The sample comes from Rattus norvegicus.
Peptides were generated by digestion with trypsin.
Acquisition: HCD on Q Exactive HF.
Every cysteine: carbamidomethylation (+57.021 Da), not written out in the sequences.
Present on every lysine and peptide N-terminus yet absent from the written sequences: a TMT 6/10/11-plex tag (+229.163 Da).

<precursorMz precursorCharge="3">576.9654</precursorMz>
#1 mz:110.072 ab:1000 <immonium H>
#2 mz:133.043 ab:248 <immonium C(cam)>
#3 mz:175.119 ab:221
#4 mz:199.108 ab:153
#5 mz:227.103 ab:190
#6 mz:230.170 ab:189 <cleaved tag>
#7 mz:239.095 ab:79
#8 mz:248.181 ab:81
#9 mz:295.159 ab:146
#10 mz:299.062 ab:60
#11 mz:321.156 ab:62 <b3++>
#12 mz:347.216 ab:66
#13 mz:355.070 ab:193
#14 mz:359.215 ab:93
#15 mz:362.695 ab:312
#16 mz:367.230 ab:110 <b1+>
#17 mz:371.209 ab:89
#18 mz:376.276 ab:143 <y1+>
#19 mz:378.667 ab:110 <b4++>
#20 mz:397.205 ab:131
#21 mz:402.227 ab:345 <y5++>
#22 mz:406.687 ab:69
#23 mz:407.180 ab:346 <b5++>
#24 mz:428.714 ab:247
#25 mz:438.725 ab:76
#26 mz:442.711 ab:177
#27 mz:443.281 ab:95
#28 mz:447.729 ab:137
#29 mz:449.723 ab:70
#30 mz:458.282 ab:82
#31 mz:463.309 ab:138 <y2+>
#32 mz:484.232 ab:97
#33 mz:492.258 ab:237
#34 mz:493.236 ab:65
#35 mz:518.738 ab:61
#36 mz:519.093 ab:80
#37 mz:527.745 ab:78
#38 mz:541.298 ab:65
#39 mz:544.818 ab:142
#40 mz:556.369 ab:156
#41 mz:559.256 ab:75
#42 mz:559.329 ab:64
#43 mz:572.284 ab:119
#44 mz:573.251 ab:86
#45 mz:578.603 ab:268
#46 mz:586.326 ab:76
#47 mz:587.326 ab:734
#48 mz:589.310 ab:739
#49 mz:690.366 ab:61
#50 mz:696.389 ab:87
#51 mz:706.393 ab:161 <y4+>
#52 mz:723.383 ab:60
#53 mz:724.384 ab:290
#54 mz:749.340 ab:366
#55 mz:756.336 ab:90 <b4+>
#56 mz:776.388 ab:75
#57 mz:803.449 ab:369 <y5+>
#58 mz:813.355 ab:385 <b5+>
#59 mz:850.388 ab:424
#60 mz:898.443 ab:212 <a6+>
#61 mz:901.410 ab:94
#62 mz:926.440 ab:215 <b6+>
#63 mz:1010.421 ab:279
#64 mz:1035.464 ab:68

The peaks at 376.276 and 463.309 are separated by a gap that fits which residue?
Subtraction gives 87.033, which matches the residue mass of serine (S) (87.032).

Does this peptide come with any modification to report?
Yes. To be listed: deamidation on N4.

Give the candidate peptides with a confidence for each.
HCNN[+0.9840]GIPENSK 0.95

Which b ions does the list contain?
b1, b3, b4, b5 and b6.

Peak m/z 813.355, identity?
m/z 813.355 corresponds to b5+, i.e. the first 5 residues (HCNNG), charge 1+.

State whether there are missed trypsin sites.
No.

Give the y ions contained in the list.
y1, y2, y4 and y5.